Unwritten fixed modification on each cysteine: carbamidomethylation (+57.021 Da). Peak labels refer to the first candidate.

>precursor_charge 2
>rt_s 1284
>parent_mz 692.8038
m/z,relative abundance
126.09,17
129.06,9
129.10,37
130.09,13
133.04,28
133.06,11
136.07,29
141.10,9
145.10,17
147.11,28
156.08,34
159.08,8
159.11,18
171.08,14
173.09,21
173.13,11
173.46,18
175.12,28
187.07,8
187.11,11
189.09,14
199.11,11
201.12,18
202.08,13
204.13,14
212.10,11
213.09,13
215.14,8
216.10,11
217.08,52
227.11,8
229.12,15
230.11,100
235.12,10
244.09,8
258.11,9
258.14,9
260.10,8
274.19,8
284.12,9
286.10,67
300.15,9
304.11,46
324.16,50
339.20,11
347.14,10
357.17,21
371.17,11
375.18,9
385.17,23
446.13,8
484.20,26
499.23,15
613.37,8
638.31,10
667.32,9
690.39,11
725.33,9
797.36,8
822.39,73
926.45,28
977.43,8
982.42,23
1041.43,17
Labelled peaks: 133.04 C(cam) immonium, 156.08 y1, 189.09 a2, 217.08 b2, 227.11 y2, 286.10 b3-H2O, 304.11 b3, 324.16 y3, 339.20 int PLQ, 347.14 int SVC, 371.17 int CPL, 385.17 b4-H2O, 484.20 y4, 499.23 int CPLQ, 667.32 int PLQCPA, 725.33 y6, 822.39 y7, 982.42 y8
Candidates:
- TDSVCPLQCPAH, probability 99%
Modifications: only the fixed ones | Calculated monoisotopic mass: 1383.5911 Da | Precursor mass error: +1.4 ppm | Intensity explained: 42% | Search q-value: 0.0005 | Neutral mass: 1383.593 Da | Stretches of unproven order: T1-D2, L7-Q8

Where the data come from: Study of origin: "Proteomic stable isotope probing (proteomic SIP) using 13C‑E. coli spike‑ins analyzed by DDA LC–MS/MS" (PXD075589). Experimental condition: organism: mouse gut microbiome with Escherichia coli spike-in; material: feces peptides spiked with E. coli peptides; treatment: 13C-labeled E. coli peptide spike-in; dose: 50 atom% 13C. Digestion of the proteins employed trypsin. Acquisition details: instrument Orbitrap Fusion, fragmentation HCD.